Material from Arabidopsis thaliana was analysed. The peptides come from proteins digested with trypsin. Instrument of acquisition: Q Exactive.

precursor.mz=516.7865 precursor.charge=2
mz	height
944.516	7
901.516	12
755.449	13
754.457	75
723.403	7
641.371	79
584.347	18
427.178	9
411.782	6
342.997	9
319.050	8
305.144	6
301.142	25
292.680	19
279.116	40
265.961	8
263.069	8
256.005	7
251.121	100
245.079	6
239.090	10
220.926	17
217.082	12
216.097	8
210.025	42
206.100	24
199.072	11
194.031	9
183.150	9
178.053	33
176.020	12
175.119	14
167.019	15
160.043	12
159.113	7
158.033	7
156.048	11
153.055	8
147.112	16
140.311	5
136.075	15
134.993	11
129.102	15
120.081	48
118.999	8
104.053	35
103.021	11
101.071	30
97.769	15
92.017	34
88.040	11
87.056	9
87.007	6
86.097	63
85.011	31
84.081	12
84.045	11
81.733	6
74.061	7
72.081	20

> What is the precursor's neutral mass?
(m/z − 1.00728) × 2 = 1031.558 Da.

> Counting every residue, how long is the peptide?
Residue count: 9.

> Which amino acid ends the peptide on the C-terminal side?
Residue: arginine (R).

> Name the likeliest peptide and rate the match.
MFLGPVNVR
Assignment confidence: 0.99

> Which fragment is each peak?
72.08,immonium V
86.10,immonium L/I
87.06,immonium N
104.05,immonium M
120.08,immonium F
175.12,y1
251.12,a2
279.12,b2
292.68,y5^2
584.35,y5
641.37,y6
754.46,y7
901.52,y8

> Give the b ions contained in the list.
b2.